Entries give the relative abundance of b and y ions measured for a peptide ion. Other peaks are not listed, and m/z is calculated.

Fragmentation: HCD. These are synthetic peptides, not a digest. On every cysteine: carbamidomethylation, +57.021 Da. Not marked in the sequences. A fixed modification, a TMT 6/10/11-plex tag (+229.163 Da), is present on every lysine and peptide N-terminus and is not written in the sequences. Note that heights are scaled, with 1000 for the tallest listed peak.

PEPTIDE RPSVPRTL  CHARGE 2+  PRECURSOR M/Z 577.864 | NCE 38
132.102 / 30 y1
233.150 / 70 y2
335.216 / 30 b4^2
383.742 / 30 b5^2
386.271 / 620 b1
461.793 / 430 b6^2
486.303 / 90 y4
512.317 / 150 b7^2
570.356 / 50 b3
669.424 / 100 b4
769.457 / 1000 y7

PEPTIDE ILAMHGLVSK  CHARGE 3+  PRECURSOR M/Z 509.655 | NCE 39
343.254 / 120 b1
376.276 / 200 y1
398.241 / 420 b5^2
426.752 / 950 b6^2
435.274 / 70 y6^2
456.338 / 140 b2
463.308 / 710 y2
483.294 / 110 b7^2
527.375 / 690 b3
562.376 / 510 y3
658.416 / 1000 b4
675.460 / 200 y4
732.482 / 430 y5

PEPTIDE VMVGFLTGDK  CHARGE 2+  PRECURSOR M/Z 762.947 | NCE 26
329.239 / 20 b1
376.276 / 40 y1
460.279 / 10 b2
559.348 / 20 b3
649.372 / 10 y4
762.456 / 340 y5
763.437 / 1000 b5
966.546 / 20 y7
1149.618 / 30 b9
1196.655 / 20 y9

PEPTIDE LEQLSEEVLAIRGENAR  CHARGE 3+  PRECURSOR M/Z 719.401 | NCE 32
175.119 / 590 y1
246.156 / 80 y2
343.254 / 440 b1
351.686 / 60 y6^2
360.199 / 480 y3
408.228 / 80 y7^2
443.746 / 60 y8^2
472.297 / 340 b2
500.288 / 50 y9^2
546.263 / 370 y5
549.823 / 1000 y10^2
600.355 / 280 b3
614.344 / 500 y11^2
678.865 / 50 y12^2
722.381 / 250 y13^2
778.923 / 150 y14^2
800.472 / 160 b5
805.969 / 200 b12^2
842.952 / 360 y15^2
899.001 / 340 b14^2
907.474 / 480 y16^2
929.514 / 260 b6
991.541 / 290 b16^2
999.569 / 260 y9
1058.557 / 420 b7
1157.625 / 160 b8

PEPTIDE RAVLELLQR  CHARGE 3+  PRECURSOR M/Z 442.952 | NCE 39
175.119 / 540 y1
193.639 / 260 b1^2
229.158 / 110 b2^2
278.692 / 100 b3^2
303.178 / 180 y2
335.234 / 130 b4^2
399.755 / 1000 b5^2
416.262 / 330 y3
456.297 / 350 b6^2
457.308 / 40 b2
512.839 / 70 b7^2
529.346 / 390 y4
556.377 / 60 b3
576.869 / 50 b8^2
658.388 / 360 y5
669.461 / 50 b4
771.472 / 190 y6
798.503 / 380 b5
870.541 / 70 y7
911.588 / 120 b6
941.578 / 90 y8
1024.672 / 20 b7